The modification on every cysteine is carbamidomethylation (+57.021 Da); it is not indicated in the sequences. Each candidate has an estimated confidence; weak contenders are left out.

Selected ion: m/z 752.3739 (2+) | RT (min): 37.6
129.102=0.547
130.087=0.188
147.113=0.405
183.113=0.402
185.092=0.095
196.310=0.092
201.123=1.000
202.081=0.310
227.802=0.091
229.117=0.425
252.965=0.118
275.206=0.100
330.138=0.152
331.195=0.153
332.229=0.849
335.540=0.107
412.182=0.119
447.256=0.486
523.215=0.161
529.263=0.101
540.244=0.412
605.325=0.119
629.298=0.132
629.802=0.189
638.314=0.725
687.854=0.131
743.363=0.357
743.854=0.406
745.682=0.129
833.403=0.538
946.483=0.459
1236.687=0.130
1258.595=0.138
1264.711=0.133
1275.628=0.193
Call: EVSNQLNNSAN[Deamidated]GKK
Reliability: 99%
Modified residues: deamidation on N11
Bonds covered: 9 of 13
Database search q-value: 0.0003
Fragment matches: 201.123 a2; 332.229 y3; 638.314 y12^2; 129.102 y1-18; 833.403 y8; 447.256 y4; 946.483 y9; 229.117 b2; 540.244 b5-18; 743.854 prec-17^2; 147.113 y1; 743.363 prec-18^2; 202.081 int. SN; 1275.628 y12; 629.802 y12-17^2; 130.087 y1-17; 330.138 int. SNQ; 1258.595 y12-17; 687.854 y13^2; 412.182 b4-18; 605.325 y6; 529.263 y10-17^2; 275.206 y2

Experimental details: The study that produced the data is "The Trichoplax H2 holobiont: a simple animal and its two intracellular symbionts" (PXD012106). The sample comes from Trichoplax sp. H2. Sample details: material: whole animals. The digesting enzyme was trypsin. Fragmentation was carried out by HCD, with Q Exactive as the instrument.